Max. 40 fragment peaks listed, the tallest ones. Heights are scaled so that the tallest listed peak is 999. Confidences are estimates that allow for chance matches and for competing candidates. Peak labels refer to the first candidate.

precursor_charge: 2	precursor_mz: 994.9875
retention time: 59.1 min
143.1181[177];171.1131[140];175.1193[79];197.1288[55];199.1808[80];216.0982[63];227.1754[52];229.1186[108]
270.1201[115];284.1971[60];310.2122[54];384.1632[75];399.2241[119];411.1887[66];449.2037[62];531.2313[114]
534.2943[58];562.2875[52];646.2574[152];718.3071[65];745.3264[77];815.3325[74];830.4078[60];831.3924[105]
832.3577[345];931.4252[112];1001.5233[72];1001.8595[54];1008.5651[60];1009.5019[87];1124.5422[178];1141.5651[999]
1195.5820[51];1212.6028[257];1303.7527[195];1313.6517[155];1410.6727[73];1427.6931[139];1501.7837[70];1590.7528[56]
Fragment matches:
a2+: 143.12
b2+: 171.11
IL-CO internal: 199.18
NT internal: 216.10
IL internal: 227.18
LD internal: 229.12
y2+: 270.12
b3+: 284.20
PLV internal: 310.21
y3+: 384.16
b4+: 399.22
SVDF internal: 449.20
y4+: 531.23
a5+: 534.29
b5+: 562.29
y5+: 646.26
y6+: 745.33
y7-NH3+: 815.33
b8-H2O+: 830.41
b8-NH3+: 831.39
y7+: 832.36
y8+: 931.43
y10-NH3+: 1124.54
y10+: 1141.57
y11-NH3+: 1195.58
y11+: 1212.60
y12+: 1313.65
y13-NH3+: 1410.67
y13+: 1427.69
y14+: 1590.75
Top candidate: GILDYNTAPLVSVDFNHN
Confidence: near certain, 99%
Mass error: -1.8 ppm; Explained intensity: 84%; Cleavages seen: 14 of 17; Measured neutral mass: 1987.960 Da

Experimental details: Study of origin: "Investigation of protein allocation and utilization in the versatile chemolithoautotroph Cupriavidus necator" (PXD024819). Material from Cupriavidus necator H16 was analysed. Recorded for this sample: strain: H16 (DSM 428); genome: GCA_000009285.2; material: whole cells; setting: chemostat steady state; medium: minimal medium, ammonium limitation (fructose carbon source); dilution rate: 0.25 per hour. The digesting enzyme was trypsin. Fragment spectra were generated by HCD and measured on Q Exactive HF.